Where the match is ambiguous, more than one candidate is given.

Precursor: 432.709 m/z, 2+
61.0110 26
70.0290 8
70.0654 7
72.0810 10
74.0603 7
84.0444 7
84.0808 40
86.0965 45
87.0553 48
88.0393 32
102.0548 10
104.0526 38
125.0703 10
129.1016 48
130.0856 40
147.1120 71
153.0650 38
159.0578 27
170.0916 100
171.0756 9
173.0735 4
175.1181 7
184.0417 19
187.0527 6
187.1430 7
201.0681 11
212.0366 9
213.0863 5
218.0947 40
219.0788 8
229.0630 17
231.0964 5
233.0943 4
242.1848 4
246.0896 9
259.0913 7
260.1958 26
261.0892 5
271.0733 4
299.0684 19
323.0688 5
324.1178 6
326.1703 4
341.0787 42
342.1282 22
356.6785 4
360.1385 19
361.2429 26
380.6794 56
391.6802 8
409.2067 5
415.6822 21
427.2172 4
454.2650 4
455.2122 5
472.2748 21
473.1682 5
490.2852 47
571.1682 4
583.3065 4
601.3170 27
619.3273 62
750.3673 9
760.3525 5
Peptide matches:
- NMEQ(+0.98)TIK	99%
Modifications: deamidation on Q4
Elemental formula: C35H61N9O14S
Share of listed intensity explained: 57%
Bonds covered: 6 of 6
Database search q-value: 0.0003
Neutral mass: 863.403 Da
Order taken from the database: none
Ion assignments:
61.0110 26 none
70.0290 8 none
70.0654 7 none
72.0810 10 none
74.0603 7 imm. T
84.0444 7 imm. E-18
84.0808 40 imm. K-17
86.0965 45 imm. L/I
87.0553 48 a1
88.0393 32 none
102.0548 10 imm. E
104.0526 38 imm. M
125.0703 10 none
129.1016 48 y1-18
130.0856 40 y1-17
147.1120 71 y1
153.0650 38 none
159.0578 27 none
170.0916 100 none
171.0756 9 none
173.0735 4 none
175.1181 7 none
184.0417 19 none
187.0527 6 none
187.1430 7 none
201.0681 11 none
212.0366 9 none
213.0863 5 internal Q(+0.98)T-18
218.0947 40 a2
219.0788 8 none
229.0630 17 b2-17
231.0964 5 internal Q(+0.98)T
233.0943 4 internal ME-28
242.1848 4 y2-18
246.0896 9 b2
259.0913 7 internal EQ(+0.98)
260.1958 26 y2
261.0892 5 internal ME
271.0733 4 none
299.0684 19 none
323.0688 5 none
324.1178 6 none
326.1703 4 none
341.0787 42 none
342.1282 22 internal EQ(+0.98)T-18
356.6785 4 none
360.1385 19 internal EQ(+0.98)T
361.2429 26 y3
380.6794 56 none
391.6802 8 none
409.2067 5 none
415.6822 21 none
427.2172 4 none
454.2650 4 none
455.2122 5 none
472.2748 21 y4-18
473.1682 5 none
490.2852 47 y4
571.1682 4 none
583.3065 4 none
601.3170 27 y5-18
619.3273 62 y5
750.3673 9 y6
760.3525 5 none

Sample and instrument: Species: Mus musculus. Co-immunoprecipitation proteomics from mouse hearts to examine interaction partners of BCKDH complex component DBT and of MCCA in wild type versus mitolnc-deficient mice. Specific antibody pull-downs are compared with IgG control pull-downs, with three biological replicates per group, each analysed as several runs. Recorded for this sample: genotype: wild type; treatment: anti-DBT antibody pull-down. The protein sample was treated with trypsin for digestion. Peptides were fragmented with HCD and the spectra were recorded on Q Exactive.